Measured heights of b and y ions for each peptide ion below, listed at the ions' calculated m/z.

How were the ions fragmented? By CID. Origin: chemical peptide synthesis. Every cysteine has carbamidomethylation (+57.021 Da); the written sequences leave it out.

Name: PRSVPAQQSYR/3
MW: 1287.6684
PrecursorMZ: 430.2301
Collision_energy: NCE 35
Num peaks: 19
169.595 2 y2++
175.119 5 y1
254.161 1 b2
269.161 10 b5++
277.140 5 y4++
304.679 18 b6++
338.182 6 y2
341.193 13 b3
368.709 100 b7++
425.214 15 y3
440.262 16 b4
476.254 7 b9++
537.314 5 b5
553.273 50 y4
557.786 3 b10++
596.315 1 y10++
608.352 19 b6
681.331 5 y5
736.410 6 b7

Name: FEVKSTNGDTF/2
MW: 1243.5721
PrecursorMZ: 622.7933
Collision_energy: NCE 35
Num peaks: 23
267.134 15 y2
277.118 42 b2
376.187 15 b3
382.161 2 y3
403.706 2 b7++
439.182 3 y4
484.738 3 y9++
489.730 4 b9++
504.282 6 b4
540.254 100 b10++
549.259 4 y10++
553.225 6 y5
591.314 11 b5
654.273 3 y6
692.361 8 b6
741.305 13 y7
806.404 12 b7
863.426 5 b8
869.400 22 y8
968.468 41 y9
978.453 25 b9
1079.500 15 b10
1097.511 2 y10

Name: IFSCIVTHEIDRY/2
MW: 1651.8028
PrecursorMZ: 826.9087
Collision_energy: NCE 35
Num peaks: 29
261.160 3 b2
338.182 28 y2
348.192 2 b3
416.701 5 y6++
453.209 9 y3
467.225 2 y7++
508.222 6 b4
516.759 3 y8++
544.266 1 b9++
566.293 19 y4
573.301 5 y9++
621.307 6 b5
653.316 18 y10++
658.321 1 b11++
695.336 31 y5
696.832 88 y11++
720.375 4 b6
736.372 47 b12++
770.367 33 y12++
832.395 20 y6
933.442 100 y7
958.482 11 b8
1032.511 83 y8
1087.524 14 b9
1145.595 25 y9
1200.608 12 b10
1305.626 9 y10
1315.635 34 b11
1392.658 21 y11

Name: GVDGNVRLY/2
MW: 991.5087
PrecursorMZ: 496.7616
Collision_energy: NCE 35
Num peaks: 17
157.097 14 b2
182.081 23 y1
272.124 13 b3
295.165 28 y2
329.146 4 b4
406.225 14 b8++
418.717 40 y7++
443.188 9 b5
451.266 64 y3
468.251 2 y8++
542.257 16 b6
550.335 39 y4
664.378 15 y5
698.358 32 b7
721.399 33 y6
811.442 43 b8
836.426 100 y7

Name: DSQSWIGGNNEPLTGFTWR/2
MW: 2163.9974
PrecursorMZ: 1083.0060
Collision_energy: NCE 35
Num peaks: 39
361.198 3 y2
418.157 3 b4
462.246 16 y3
553.785 5 y9++
604.236 9 b5
609.314 5 y4
610.807 6 y10++
666.336 37 y5
667.828 18 y11++
696.339 4 y12++
717.320 23 b6
724.849 2 y13++
767.383 37 y6
774.342 4 b7
781.392 4 y14++
831.363 3 b8
874.431 23 y15++
880.468 6 y7
917.947 5 y16++
945.406 10 b9
977.520 100 y8
981.977 12 y17++
1025.493 15 y18++
1059.449 15 b10
1106.563 17 y9
1188.492 40 b11
1220.606 14 y10
1285.544 2 b12
1334.649 8 y11
1391.670 16 y12
1398.628 11 b13
1448.692 72 y13
1499.676 8 b14
1556.698 3 b15
1561.776 25 y14
1703.766 10 b16
1747.855 6 y15
1804.814 2 b17
1990.893 5 b18

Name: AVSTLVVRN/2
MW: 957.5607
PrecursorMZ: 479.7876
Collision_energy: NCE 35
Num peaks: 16
171.113 31 b2
258.145 6 b3
289.162 37 y2
359.193 5 b4
388.230 61 y3
394.735 29 y7++
413.761 37 b8++
444.269 10 y8++
472.277 51 b5
487.299 100 y4
571.345 42 b6
600.383 19 y5
670.413 23 b7
701.430 12 y6
788.462 63 y7
826.515 75 b8

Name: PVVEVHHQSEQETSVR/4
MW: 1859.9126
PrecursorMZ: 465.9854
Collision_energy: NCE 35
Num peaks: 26
175.119 7 y1
197.128 5 b2
231.637 5 y4++
274.187 5 y2
296.197 4 b3
360.188 7 y6++
361.219 28 y3
381.524 28 b10+++
399.716 7 b7++
424.709 100 y7++
425.239 14 b4
446.545 4 y11+++
462.267 9 y4
468.225 2 y8++
479.567 12 y12+++
500.907 37 b13+++
507.262 7 b9++
524.308 7 b5
555.604 4 y14+++
562.941 11 b15+++
571.783 28 b10++
591.310 25 y5
635.812 39 b11++
661.367 2 b6
700.334 21 b12++
719.368 4 y6

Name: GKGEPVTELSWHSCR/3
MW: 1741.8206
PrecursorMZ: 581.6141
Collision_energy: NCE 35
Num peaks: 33
175.119 1 y1
186.124 3 b2
186.598 1 b4++
280.124 4 y4++
284.658 2 b6++
335.150 2 y2
372.188 10 b4
373.164 5 y5++
416.680 2 y6++
422.182 12 y3
469.241 2 b5
473.222 10 y7++
499.761 1 b10++
537.743 3 y8++
559.241 20 y4
568.309 3 b6
588.267 3 y9++
637.801 2 y10++
661.330 6 b12++
686.327 96 y11++
704.846 2 b13++
745.320 8 y5
750.849 9 y12++
779.359 100 y13++
784.862 2 b14++
798.399 7 b8
832.352 10 y6
911.483 2 b9
945.436 3 y7
998.515 2 b10
1074.479 2 y8
1175.526 3 y9
1184.595 1 b11

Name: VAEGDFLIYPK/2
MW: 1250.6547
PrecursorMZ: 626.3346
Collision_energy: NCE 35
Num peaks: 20
244.166 19 y2
300.155 7 b3
357.177 3 b4
407.229 100 y3
472.204 7 b5
476.761 2 y8++
520.313 17 y4
541.282 23 y9++
576.800 15 y10++
619.272 2 b6
633.397 8 y5
732.356 12 b7
780.465 14 y6
845.440 68 b8
895.492 10 y7
952.514 40 y8
1008.504 32 b9
1081.556 56 y9
1105.556 2 b10
1152.594 8 y10

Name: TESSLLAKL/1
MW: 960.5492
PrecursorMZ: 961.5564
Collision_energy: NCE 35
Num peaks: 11
318.130 20 b3
331.234 9 y3
444.318 100 y4
518.246 46 b5
557.402 11 y5
631.330 49 b6
644.434 26 y6
702.367 91 b7
731.466 91 y7
830.462 46 b8
860.509 11 y8

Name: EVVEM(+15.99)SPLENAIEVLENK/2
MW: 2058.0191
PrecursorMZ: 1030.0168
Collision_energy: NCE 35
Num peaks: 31
328.187 1 b3
390.198 13 y3
457.229 4 b4
503.282 47 y4
602.351 25 y5
604.265 7 b5
684.872 3 y12++
691.297 10 b6
728.388 3 y13++
731.393 58 y6
788.349 1 b7
801.906 7 y14++
844.477 19 y7
866.427 27 y15++
901.434 7 b8
915.515 39 y8
965.496 5 y17++
1144.519 5 b10
1158.600 21 y10
1215.556 10 b11
1271.684 7 y11
1328.640 24 b12
1368.737 100 y12
1455.769 54 y13
1457.683 17 b13
1556.751 30 b14
1602.804 13 y14
1669.835 16 b15
1731.847 5 y15
1798.878 6 b16
1912.921 1 b17

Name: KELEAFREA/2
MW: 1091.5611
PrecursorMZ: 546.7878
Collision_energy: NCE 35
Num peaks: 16
219.098 2 y2
258.145 9 b2
371.229 13 b3
375.199 10 y3
418.219 2 y7++
437.743 10 b7++
500.271 11 b4
502.264 42 b8++
522.267 26 y4
571.309 6 b5
593.304 46 y5
718.377 6 b6
722.347 47 y6
835.431 100 y7
874.478 13 b7
964.473 92 y8